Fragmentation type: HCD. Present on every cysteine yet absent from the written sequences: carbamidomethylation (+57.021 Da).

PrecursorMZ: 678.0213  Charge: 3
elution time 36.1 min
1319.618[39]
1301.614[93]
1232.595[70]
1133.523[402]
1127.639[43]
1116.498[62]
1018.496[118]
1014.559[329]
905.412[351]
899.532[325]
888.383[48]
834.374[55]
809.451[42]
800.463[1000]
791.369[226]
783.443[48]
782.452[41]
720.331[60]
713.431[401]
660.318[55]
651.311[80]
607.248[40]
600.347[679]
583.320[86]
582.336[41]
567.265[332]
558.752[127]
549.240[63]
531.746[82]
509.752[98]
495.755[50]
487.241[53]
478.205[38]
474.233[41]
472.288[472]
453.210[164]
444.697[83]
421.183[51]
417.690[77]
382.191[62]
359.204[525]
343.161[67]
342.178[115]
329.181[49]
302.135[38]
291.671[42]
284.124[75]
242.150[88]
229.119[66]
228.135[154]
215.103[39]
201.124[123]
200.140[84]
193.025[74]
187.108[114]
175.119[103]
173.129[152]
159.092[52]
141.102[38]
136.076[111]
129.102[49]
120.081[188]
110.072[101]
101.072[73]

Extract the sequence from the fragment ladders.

Precursor m/z = 678.0213, charge = 3+, neutral mass = 2031.042 Da.

y ions in order from the C-terminus, measured from water plus a proton (19.018):
y1 175.119: +156.101 = R
y3 359.204: +184.085 = maybe P + S; order not shown
y4 472.288: +113.084 = L/I
y5 600.347: +128.059 = Q
y6 713.431: +113.084 = L/I
y7 800.463: +87.032 = S
y8 899.532: +99.069 = V
y9 1014.559: +115.027 = D
y10 1127.639: +113.080 = L/I
Last y ion to whole peptide (MH+): 904.41 = an unresolved gap

Take a proton (1.007) as the start and read the b series from the N-terminus:
b? 284.124: +283.117 = maybe P + W; order not shown
b? 421.183: +137.059 = H
b? 549.240: +128.057 = Q
b? 791.369: +242.129 = maybe E + L/I, or K + N; order not shown
b? 905.412: +114.043 = N
b? 1018.496: +113.084 = L/I
b? 1133.523: +115.027 = D
b? 1232.595: +99.072 = V
b? 1319.618: +87.023 = S

Result: [283.117 Da]HQ[242.129 Da]NLDVSLQL[184.085 Da]R, incomplete where a mass is shown. Leu and Ile weigh the same, so both are written L.

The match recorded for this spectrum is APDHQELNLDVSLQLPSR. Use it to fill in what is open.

283.117 Da is APD, whose residues add up to 283.117.
242.129 Da is EL, whose residues add up to 242.127.
184.085 Da is PS, whose residues add up to 184.085.
Total: 2031.039 Da calculated, 2031.042 Da from the precursor.

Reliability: 0.99
Ions assigned:
- y7, 800.463
- y5, 600.347
- y3, 359.204
- y4, 472.288
- b10, 1133.523
- y6, 713.431
- b8, 905.412
- b10²⁺, 567.265
- y9, 1014.559
- y8, 899.532
- b7, 791.369
- b8²⁺, 453.210
- y4-NH3²⁺, 228.135
- internal SL-CO, 173.129
- b10-NH3²⁺, 558.752
- internal SL, 201.124
- b9, 1018.496
- y3-NH3, 342.178
- internal VS, 187.108
- y1, 175.119
- imm(H), 110.072
- b9²⁺, 509.752
- b12-H2O, 1301.614
- internal LQ, 242.150
- y5-NH3, 583.320
- b8-NH3²⁺, 444.697
- b12-H2O²⁺, 651.311
- b3, 284.124
- imm(Q), 101.072
- b11, 1232.595
- internal NLD, 343.161
- internal LD, 229.119
- b5, 549.240
- b10-NH3, 1116.498
- internal PDHQEL, 720.331
- b12²⁺, 660.318
- b4, 421.183
- internal SLQ, 329.181
- y7-NH3, 783.443
- b8-NH3, 888.383
- y10, 1127.639
- y5-H2O²⁺, 291.671
- y5-H2O, 582.336
- y7-H2O, 782.452
- internal PDHQE, 607.248
- b12, 1319.618
- internal DV, 215.103
- a2, 141.102
- internal DVS, 302.135
- internal PDHQ, 478.205